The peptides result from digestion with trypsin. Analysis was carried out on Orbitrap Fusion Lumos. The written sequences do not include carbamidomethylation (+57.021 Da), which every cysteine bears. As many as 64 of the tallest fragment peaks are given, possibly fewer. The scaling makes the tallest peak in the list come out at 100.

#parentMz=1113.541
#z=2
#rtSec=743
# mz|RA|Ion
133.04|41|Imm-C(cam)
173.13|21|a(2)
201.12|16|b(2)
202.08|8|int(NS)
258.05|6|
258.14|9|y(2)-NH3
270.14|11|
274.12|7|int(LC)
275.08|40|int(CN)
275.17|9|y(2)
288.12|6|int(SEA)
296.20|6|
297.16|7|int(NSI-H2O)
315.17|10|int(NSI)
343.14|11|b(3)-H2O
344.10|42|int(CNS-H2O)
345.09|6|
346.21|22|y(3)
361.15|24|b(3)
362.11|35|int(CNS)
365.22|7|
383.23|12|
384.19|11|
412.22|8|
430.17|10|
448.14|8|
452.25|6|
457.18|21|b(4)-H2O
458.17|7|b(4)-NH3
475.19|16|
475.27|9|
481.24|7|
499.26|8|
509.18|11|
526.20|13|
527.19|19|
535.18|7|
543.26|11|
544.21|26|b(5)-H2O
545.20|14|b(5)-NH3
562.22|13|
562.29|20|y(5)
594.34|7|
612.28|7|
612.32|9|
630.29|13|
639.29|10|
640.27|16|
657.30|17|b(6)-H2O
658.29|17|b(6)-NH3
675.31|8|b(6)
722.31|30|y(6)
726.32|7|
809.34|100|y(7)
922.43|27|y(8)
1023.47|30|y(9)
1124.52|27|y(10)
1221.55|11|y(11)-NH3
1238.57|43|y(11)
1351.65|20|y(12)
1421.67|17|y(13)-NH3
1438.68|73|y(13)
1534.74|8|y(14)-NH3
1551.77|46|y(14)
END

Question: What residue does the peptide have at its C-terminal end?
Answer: The residue is lysine (K).

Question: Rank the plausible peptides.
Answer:
1. SLCNSIISLNTTISCSEAQK (prob. 0.99)

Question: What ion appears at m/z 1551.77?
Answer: The ion at m/z 1551.77 is y(14), corresponding to the last 14 residues (ISLNTTISCSEAQK), charge 1+.